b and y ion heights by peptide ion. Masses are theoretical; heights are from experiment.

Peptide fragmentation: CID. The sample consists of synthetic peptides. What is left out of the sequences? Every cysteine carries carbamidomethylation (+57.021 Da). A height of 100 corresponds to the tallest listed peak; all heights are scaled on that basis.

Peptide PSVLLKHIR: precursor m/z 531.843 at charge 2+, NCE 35
175.119	26 [y(1)]
185.092	8 [b(2)]
277.182	4 [y(4)++]
284.160	11 [b(3)]
288.203	18 [y(2)]
333.724	4 [y(5)++]
388.245	12 [b(7)++]
390.266	7 [y(6)++]
397.245	76 [b(4)]
425.262	53 [y(3)]
439.800	42 [y(7)++]
483.316	29 [y(8)++]
510.329	100 [b(5)]
553.357	42 [y(4)]
638.424	20 [b(6)]
666.441	31 [y(5)]
775.482	10 [b(7)]
779.525	24 [y(6)]
878.593	6 [y(7)]
888.567	51 [b(8)]
965.625	4 [y(8)]

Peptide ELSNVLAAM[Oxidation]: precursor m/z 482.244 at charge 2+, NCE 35
166.053	59 [y(1)]
237.090	51 [y(2)]
243.134	4 [b(2)]
308.127	90 [y(3)]
330.166	5 [b(3)]
421.212	100 [y(4)]
444.209	10 [b(4)]
520.280	11 [y(5)]
543.277	77 [b(5)]
634.323	4 [y(6)]
656.361	85 [b(6)]
721.355	8 [y(7)]
727.398	38 [b(7)]
798.436	37 [b(8)]
834.439	1 [y(8)]

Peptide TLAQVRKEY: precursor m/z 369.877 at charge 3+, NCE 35
182.081	4 [y(1)]
215.139	9 [b(2)]
220.113	1 [y(3)++]
286.176	1 [b(3)]
298.164	1 [y(4)++]
311.124	1 [y(2)]
335.206	1 [b(6)++]
347.698	1 [y(5)++]
399.253	1 [b(7)++]
411.727	1 [y(6)++]
414.235	1 [b(4)]
439.219	1 [y(3)]
447.246	100 [y(7)++]
463.775	1 [b(8)++]
503.788	8 [y(8)++]
513.303	1 [b(5)]
595.320	1 [y(4)]
694.388	1 [y(5)]
797.499	1 [b(7)]
822.447	1 [y(6)]

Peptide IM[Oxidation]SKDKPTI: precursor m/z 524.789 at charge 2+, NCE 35
233.150	4 [y(2)]
261.127	13 [b(2)]
287.166	1 [y(5)++]
296.144	1 [b(5)++]
330.202	23 [y(3)]
348.159	4 [b(3)]
351.213	1 [y(6)++]
360.191	1 [b(6)++]
394.729	7 [y(7)++]
408.718	7 [b(7)++]
458.297	15 [y(4)]
459.242	50 [b(8)++]
468.247	100 [y(8)++]
476.254	7 [b(4)]
573.324	14 [y(5)]
591.281	12 [b(5)]
701.419	9 [y(6)]
719.376	23 [b(6)]
788.451	77 [y(7)]
816.428	3 [b(7)]
917.476	3 [b(8)]
935.487	3 [y(8)]

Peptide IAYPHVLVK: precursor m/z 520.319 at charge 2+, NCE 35
147.113	1 [y(1)]
185.128	10 [b(2)]
246.181	6 [y(2)]
298.200	21 [y(5)++]
341.190	3 [b(6)++]
346.726	13 [y(6)++]
348.192	13 [b(3)]
359.265	5 [y(3)]
397.732	1 [b(7)++]
428.258	100 [y(7)++]
445.245	1 [b(4)]
447.266	4 [b(8)++]
458.334	5 [y(4)]
463.777	21 [y(8)++]
582.303	2 [b(5)]
595.393	6 [y(5)]
681.372	5 [b(6)]
692.445	98 [y(6)]
794.456	6 [b(7)]
855.509	32 [y(7)]
893.524	17 [b(8)]
926.546	7 [y(8)]

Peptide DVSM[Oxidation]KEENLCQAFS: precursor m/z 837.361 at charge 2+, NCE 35
253.118	2 [y(2)]
302.135	1 [b(3)]
324.155	2 [y(3)]
418.179	1 [b(7)++]
449.170	2 [b(4)]
452.214	6 [y(4)]
475.200	2 [b(8)++]
531.742	1 [b(9)++]
577.265	10 [b(5)]
611.758	8 [b(10)++]
612.245	34 [y(5)]
613.280	9 [y(10)++]
675.787	6 [b(11)++]
686.797	6 [y(11)++]
706.308	14 [b(6)]
711.305	52 [b(12)++]
725.329	11 [y(6)]
730.313	32 [y(12)++]
784.840	100 [b(13)++]
839.372	1 [y(7)]
949.393	14 [b(8)]
968.414	4 [y(8)]
1062.477	51 [b(9)]
1097.457	4 [y(9)]
1222.508	14 [b(10)]
1225.552	4 [y(10)]
1350.566	10 [b(11)]
1372.587	1 [y(11)]
1421.604	11 [b(12)]
1459.619	1 [y(12)]
1558.688	1 [y(13)]

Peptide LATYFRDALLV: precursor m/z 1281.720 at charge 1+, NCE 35
415.292	1 [y(4)]
449.239	2 [b(4)]
596.308	1 [b(5)]
686.420	4 [y(6)]
752.409	31 [b(6)]
833.488	9 [y(7)]
867.436	100 [b(7)]
938.473	11 [b(8)]
996.551	9 [y(8)]
1051.557	32 [b(9)]
1097.599	10 [y(9)]
1164.641	88 [b(10)]
1168.636	5 [y(10)]

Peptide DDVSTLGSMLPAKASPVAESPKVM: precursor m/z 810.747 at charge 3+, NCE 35
231.061	1 [b(2)]
249.127	1 [y(2)]
330.130	5 [b(3)]
377.222	2 [y(3)]
381.197	1 [y(7)++]
417.162	3 [b(4)]
474.274	5 [y(4)]
479.257	16 [y(9)++]
518.209	1 [b(5)]
522.773	4 [y(10)++]
558.292	1 [y(11)++]
561.307	10 [y(5)]
622.339	4 [y(12)++]
631.293	11 [b(6)]
657.858	3 [y(13)++]
658.332	3 [b(13)++]
688.315	6 [b(7)]
690.349	11 [y(6)]
693.850	4 [b(14)++]
706.384	48 [y(14)++]
737.366	28 [b(15)++]
761.386	25 [y(7)]
762.926	17 [y(15)++]
775.347	5 [b(8)]
785.893	5 [b(16)++]
828.447	11 [y(16)++]
835.427	8 [b(17)++]
860.455	6 [y(8)]
870.945	8 [b(18)++]
871.963	20 [y(17)++]
900.473	100 [y(18)++]
906.387	4 [b(9)]
935.467	13 [b(19)++]
957.015	15 [y(19)++]
957.507	57 [y(9)]
978.983	12 [b(20)++]
1007.539	19 [y(20)++]
1019.471	13 [b(10)]
1027.509	1 [b(21)++]
1044.539	4 [y(10)]
1051.055	53 [y(21)++]
1091.557	15 [b(22)++]
1100.589	6 [y(22)++]
1115.577	2 [y(11)]
1116.524	2 [b(11)]
1141.091	60 [b(23)++]
1187.561	1 [b(12)]
1243.672	1 [y(12)]
1314.709	1 [y(13)]
1315.656	1 [b(13)]
1386.693	2 [b(14)]
1411.761	1 [y(14)]
1473.725	7 [b(15)]
1524.845	1 [y(15)]
1655.886	1 [y(16)]
1740.884	1 [b(18)]
1956.958	1 [b(20)]

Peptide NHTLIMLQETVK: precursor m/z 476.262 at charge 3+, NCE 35
147.113	6 [y(1)]
174.118	1 [y(3)++]
177.082	1 [b(3)++]
233.624	1 [b(4)++]
238.639	1 [y(4)++]
246.181	7 [y(2)]
252.109	1 [b(2)]
290.166	5 [b(5)++]
302.669	6 [y(5)++]
347.229	13 [y(3)]
353.157	1 [b(3)]
355.686	29 [b(6)++]
359.211	46 [y(6)++]
412.228	100 [b(7)++]
424.731	75 [y(7)++]
466.241	42 [b(4)]
537.815	2 [y(9)++]
540.779	9 [b(9)++]
579.325	78 [b(5)]
588.339	3 [y(10)++]
591.303	11 [b(10)++]
604.330	88 [y(5)]
640.837	15 [b(11)++]
710.365	60 [b(6)]
717.414	58 [y(6)]
823.449	5 [b(7)]
848.455	19 [y(7)]
951.508	1 [b(8)]
961.539	1 [y(8)]
1181.598	1 [b(10)]

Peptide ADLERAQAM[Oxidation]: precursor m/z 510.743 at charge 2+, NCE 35
166.053	28 [y(1)]
187.071	4 [b(2)]
237.090	56 [y(2)]
293.153	1 [b(5)++]
296.647	1 [y(5)++]
300.155	9 [b(3)]
365.149	11 [y(3)]
392.701	1 [b(7)++]
417.711	83 [y(7)++]
428.220	5 [b(8)++]
429.198	12 [b(4)]
436.186	16 [y(4)]
475.224	6 [y(8)++]
585.299	22 [b(5)]
592.287	35 [y(5)]
656.336	28 [b(6)]
721.330	34 [y(6)]
784.395	100 [b(7)]
834.414	13 [y(7)]
855.432	70 [b(8)]
949.441	1 [y(8)]

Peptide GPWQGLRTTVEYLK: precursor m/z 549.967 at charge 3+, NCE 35
155.081	1 [b(2)]
212.134	1 [y(3)++]
260.197	1 [y(2)]
326.189	1 [y(5)++]
341.161	10 [b(3)]
376.713	1 [y(6)++]
398.217	5 [b(7)++]
423.260	4 [y(3)]
427.237	1 [y(7)++]
448.741	2 [b(8)++]
469.219	12 [b(4)]
505.287	13 [y(8)++]
526.241	3 [b(5)]
548.799	1 [b(10)++]
561.830	7 [y(9)++]
590.340	51 [y(10)++]
613.320	4 [b(11)++]
639.325	1 [b(6)]
651.371	13 [y(5)]
654.370	32 [y(11)++]
694.852	4 [b(12)++]
747.409	100 [y(12)++]
751.394	6 [b(13)++]
752.419	5 [y(6)]
795.426	1 [b(7)]
853.467	6 [y(7)]
896.474	1 [b(8)]
997.521	1 [b(9)]
1009.568	1 [y(8)]
1096.590	1 [b(10)]
1225.632	1 [b(11)]

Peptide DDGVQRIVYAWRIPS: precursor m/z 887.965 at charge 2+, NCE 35
288.083	1 [b(3)]
316.187	1 [y(3)]
387.151	1 [b(4)]
442.235	1 [b(8)++]
472.288	1 [y(4)]
496.272	1 [y(8)++]
515.210	1 [b(5)]
523.767	1 [b(9)++]
559.285	1 [b(10)++]
630.864	1 [y(10)++]
652.325	1 [b(11)++]
658.367	2 [y(5)]
671.311	2 [b(6)]
729.404	4 [y(6)]
730.376	9 [b(12)++]
744.428	1 [y(12)++]
772.938	100 [y(13)++]
784.395	1 [b(7)]
786.918	3 [b(13)++]
830.452	38 [y(14)++]
835.444	2 [b(14)++]
892.468	1 [y(7)]
991.536	3 [y(8)]
1046.526	1 [b(9)]
1104.620	3 [y(9)]
1117.564	2 [b(10)]
1260.721	1 [y(10)]
1303.643	1 [b(11)]
1388.780	1 [y(11)]
1459.744	1 [b(12)]
1544.870	1 [y(13)]